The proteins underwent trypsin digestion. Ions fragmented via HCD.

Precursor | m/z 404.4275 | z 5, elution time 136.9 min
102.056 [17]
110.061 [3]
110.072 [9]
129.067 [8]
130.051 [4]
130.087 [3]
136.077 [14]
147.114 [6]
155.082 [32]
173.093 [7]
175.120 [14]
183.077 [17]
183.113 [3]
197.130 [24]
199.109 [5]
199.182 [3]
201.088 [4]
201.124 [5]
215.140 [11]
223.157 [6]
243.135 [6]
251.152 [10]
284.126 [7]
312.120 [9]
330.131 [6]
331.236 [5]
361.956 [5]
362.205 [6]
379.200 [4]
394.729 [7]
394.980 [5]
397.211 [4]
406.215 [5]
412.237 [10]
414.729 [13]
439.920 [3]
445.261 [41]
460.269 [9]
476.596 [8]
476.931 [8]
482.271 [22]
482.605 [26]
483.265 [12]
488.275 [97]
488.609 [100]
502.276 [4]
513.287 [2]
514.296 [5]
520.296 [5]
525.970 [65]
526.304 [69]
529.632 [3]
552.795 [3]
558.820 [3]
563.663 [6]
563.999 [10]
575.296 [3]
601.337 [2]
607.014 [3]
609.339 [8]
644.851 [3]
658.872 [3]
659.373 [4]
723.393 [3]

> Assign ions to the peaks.
y1 +R: 175.120
y3 +WV: 460.269
y4 +D: 575.296
y6++ +PR: 414.729
y9+++ +LRH: 412.237
y10+++ +V: 445.261
y11+++ +E: 488.275
y12+++ +L: 525.970
y13+++ +I: 563.663
b2 +EA: 201.088
b3 +E: 330.131
y6-NH3++: 406.215
y8-NH3++: 552.795
y9-NH3++: 609.339
y10-NH3++: 658.872
y11-NH3++: 723.393
b2-H2O: 183.077
b3-H2O: 312.120
a1: 102.056
a2: 173.093
internal-EI-CO: 215.140
internal-EI: 243.135
imm H: 110.072
y11+++ iso1: 488.609
y12+++ iso1: 526.304
y13+++ iso1: 563.999
y10-NH3++ iso1: 659.373

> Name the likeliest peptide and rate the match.
EAEILEVLRHPRDWVR 99%

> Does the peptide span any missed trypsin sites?
It contains 2, located after R9 and R12.